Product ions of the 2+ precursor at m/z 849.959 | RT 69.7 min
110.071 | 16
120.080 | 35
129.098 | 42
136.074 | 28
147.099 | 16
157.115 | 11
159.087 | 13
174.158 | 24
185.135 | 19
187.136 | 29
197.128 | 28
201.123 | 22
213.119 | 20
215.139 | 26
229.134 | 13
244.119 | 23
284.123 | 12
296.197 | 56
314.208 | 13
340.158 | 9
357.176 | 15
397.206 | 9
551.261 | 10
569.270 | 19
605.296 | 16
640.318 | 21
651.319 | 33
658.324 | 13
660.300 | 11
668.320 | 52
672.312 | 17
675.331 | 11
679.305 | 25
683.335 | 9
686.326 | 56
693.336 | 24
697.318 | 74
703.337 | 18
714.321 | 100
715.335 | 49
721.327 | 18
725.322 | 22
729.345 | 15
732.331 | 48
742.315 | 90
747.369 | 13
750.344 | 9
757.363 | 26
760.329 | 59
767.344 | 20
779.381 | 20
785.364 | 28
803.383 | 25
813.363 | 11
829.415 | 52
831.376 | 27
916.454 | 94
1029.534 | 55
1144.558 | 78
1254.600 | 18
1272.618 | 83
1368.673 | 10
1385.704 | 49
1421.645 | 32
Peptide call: LTVLQDISIFSSYGR, almost certain
Modified residues: none | Elemental formula: C77H123N19O24 | Calculated mass: 1697.8988 Da | Matched intensity: 35% | Bonds covered: 8 of 14 | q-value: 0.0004 | Stretches of unproven order: L1-T2, I9-F10, S11-R15
Peak annotations:
110.071 | 16 [?]
120.080 | 35 [immonium F]
129.098 | 42 [?]
136.074 | 28 [immonium Y]
147.099 | 16 [?]
157.115 | 11 [?]
159.087 | 13 [?]
174.158 | 24 [?]
185.135 | 19 [?]
187.136 | 29 [?]
197.128 | 28 [b2-H2O]
201.123 | 22 [?]
213.119 | 20 [?]
215.139 | 26 [b2]
229.134 | 13 [?]
244.119 | 23 [?]
284.123 | 12 [?]
296.197 | 56 [b3-H2O]
314.208 | 13 [b3]
340.158 | 9 [?]
357.176 | 15 [LQD internal]
397.206 | 9 [?]
551.261 | 10 [y5-H2O]
569.270 | 19 [y5]
605.296 | 16 [?]
640.318 | 21 [?]
651.319 | 33 [?]
658.324 | 13 [?]
660.300 | 11 [?]
668.320 | 52 [?]
672.312 | 17 [?]
675.331 | 11 [?]
679.305 | 25 [?]
683.335 | 9 [?]
686.326 | 56 [?]
693.336 | 24 [?]
697.318 | 74 [?]
703.337 | 18 [?]
714.321 | 100 [?]
715.335 | 49 [?]
721.327 | 18 [?]
725.322 | 22 [?]
729.345 | 15 [?]
732.331 | 48 [?]
742.315 | 90 [?]
747.369 | 13 [?]
750.344 | 9 [?]
757.363 | 26 [?]
760.329 | 59 [?]
767.344 | 20 [?]
779.381 | 20 [?]
785.364 | 28 [?]
803.383 | 25 [?]
813.363 | 11 [?]
829.415 | 52 [y7]
831.376 | 27 [?]
916.454 | 94 [y8]
1029.534 | 55 [y9]
1144.558 | 78 [y10]
1254.600 | 18 [y11-H2O]
1272.618 | 83 [y11]
1368.673 | 10 [y12-NH3]
1385.704 | 49 [y12]
1421.645 | 32 [?]

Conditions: Digestion of the proteins employed trypsin.